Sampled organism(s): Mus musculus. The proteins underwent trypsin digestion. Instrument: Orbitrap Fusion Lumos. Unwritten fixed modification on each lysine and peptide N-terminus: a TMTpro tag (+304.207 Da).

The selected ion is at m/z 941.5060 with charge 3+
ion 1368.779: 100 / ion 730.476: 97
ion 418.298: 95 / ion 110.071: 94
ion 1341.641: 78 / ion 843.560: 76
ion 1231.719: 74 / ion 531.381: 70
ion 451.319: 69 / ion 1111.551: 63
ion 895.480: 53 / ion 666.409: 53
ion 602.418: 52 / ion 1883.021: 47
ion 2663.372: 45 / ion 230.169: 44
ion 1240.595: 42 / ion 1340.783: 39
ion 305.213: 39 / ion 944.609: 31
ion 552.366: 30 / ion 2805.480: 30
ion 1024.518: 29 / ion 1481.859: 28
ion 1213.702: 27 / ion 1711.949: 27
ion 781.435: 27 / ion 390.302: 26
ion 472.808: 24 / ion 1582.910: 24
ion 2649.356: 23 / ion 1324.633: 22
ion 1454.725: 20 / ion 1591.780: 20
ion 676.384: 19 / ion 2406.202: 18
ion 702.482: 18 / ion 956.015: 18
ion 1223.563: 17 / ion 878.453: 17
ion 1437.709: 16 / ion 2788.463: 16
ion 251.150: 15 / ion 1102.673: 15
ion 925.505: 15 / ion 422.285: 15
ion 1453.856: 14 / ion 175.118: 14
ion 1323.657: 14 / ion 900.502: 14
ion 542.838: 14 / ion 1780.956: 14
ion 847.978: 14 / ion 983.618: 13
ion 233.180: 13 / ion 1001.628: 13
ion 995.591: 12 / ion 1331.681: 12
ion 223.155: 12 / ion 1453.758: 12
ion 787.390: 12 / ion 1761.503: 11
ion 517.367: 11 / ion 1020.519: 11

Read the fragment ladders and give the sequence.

Neutral mass 2821.496 Da (precursor m/z 941.5060, 3+).

Reading from the C-terminal end, the y series starts at water plus a proton (19.018):
y1 451.319: +432.301 = K(+304.21)
y2 552.366: +101.047 = T
y3 666.409: +114.043 = N
y4 781.435: +115.026 = D
y5 895.480: +114.045 = N
y6 1024.518: +129.038 = E
y7 1111.551: +87.033 = S
y8 1240.595: +129.044 = E
y9 1341.641: +101.046 = T
y10 1454.725: +113.084 = L/I
y11 1591.780: +137.055 = H
Delta (MH+ - last y): 1230.72 = an unread stretch

The b series is read from the N-terminus and starts from a proton (1.007):
b1 418.298: +417.291 = L/I with the terminal +304.21
b2 531.381: +113.083 = L/I
b3 602.418: +71.037 = A
b4 730.476: +128.058 = Q
b5 843.560: +113.084 = L/I
b6 944.609: +101.049 = T
b7 1001.628: +57.019 = G
b8 1102.673: +101.045 = T
b9 1231.719: +129.046 = E
b10 1368.779: +137.060 = H
b11 1481.859: +113.080 = L/I
b12 1582.910: +101.051 = T
b13 1711.949: +129.039 = E

matched_peptide = ILAQITGTEHLTESENDNTK; calculated_mass = 2821.495 Da. The masses do not tell L from I, so that choice is not read from the ladders.

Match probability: 99%
Fragment annotation: {"451.319": "y1 +K", "552.366": "y2 +T", "666.409": "y3 +N", "781.435": "y4 +D", "895.480": "y5 +N", "1024.518": "y6 +E", "1111.551": "y7 +S", "1240.595": "y8 +E", "1341.641": "y9 +T", "1454.725": "y10 +L", "1591.780": "y11 +H", "418.298": "b1 +I", "531.381": "b2 +L", "602.418": "b3 +A", "730.476": "b4 +Q", "843.560": "b5 +I", "944.609": "b6 +T", "1001.628": "b7 +G", "1102.673": "b8 +T", "1231.719": "b9 +E", "1368.779": "b10 +H", "1481.859": "b11 +L", "1582.910": "b12 +T", "1711.949": "b13 +E", "878.453": "y5-NH3", "1223.563": "y8-NH3", "1437.709": "y10-NH3", "787.390": "y11-H2O++", "983.618": "b7-H2O", "1213.702": "b9-H2O", "676.384": "b10-NH3++", "1780.956": "b14-H2O", "390.302": "a1", "702.482": "a4", "1340.783": "a10", "1453.856": "a11", "223.155": "int(HL-CO)", "251.150": "int(HL)", "110.071": "imm(H)", "305.213": "intact tag"}